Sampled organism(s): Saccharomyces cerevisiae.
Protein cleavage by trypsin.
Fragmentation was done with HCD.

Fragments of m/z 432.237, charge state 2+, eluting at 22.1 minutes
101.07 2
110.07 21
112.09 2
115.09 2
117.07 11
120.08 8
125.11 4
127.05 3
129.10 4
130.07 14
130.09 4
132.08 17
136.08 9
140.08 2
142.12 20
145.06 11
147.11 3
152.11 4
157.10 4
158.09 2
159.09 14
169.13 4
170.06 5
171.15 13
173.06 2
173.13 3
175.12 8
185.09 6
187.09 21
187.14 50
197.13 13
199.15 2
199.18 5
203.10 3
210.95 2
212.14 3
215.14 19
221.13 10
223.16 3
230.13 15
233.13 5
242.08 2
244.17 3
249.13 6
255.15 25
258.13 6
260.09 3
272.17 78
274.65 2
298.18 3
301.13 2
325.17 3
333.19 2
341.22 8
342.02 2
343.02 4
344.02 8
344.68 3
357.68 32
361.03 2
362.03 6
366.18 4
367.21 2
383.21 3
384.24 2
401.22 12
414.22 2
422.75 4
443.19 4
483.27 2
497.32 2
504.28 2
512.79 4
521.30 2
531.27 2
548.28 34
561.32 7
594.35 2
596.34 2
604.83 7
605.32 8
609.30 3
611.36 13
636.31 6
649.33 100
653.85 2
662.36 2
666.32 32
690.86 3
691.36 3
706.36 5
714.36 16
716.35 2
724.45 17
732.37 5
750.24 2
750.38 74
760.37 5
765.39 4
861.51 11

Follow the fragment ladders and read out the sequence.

Precursor (2+) at m/z 432.237: neutral mass 862.459 Da.

y series, C-terminal end first, starting from the mass of water plus a proton (19.018):
y1 175.12: +156.10 = R
y2 272.17: +97.05 = P
y3 401.22: +129.05 = E
y4 548.28: +147.06 = F
y5 649.33: +101.05 = T
y6 750.38: +101.05 = T
Final y -> MH+: 113.09 = L/I

Spectrum assigned to ITTFEPR (calc. 862.455 Da). Caveat: nothing in these steps tells L from I.

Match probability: 0.99
Ion assignments:
* 112.09 = immonium R-NH3
* 120.08 = immonium F
* 158.09 = y1-NH3
* 175.12 = y1
* 185.09 = TT-H2O internal
* 187.14 = a2
* 197.13 = b2-H2O
* 203.10 = TT internal
* 215.14 = b2
* 221.13 = TF-CO internal
* 249.13 = TF internal
* 255.15 = y2-NH3
* 272.17 = y2
* 274.65 = y4²⁺
* 298.18 = b3-H2O
* 325.17 = y5²⁺
* 383.21 = y3-H2O
* 401.22 = y3
* 548.28 = y4
* 649.33 = y5
* 732.37 = y6-H2O
* 750.38 = y6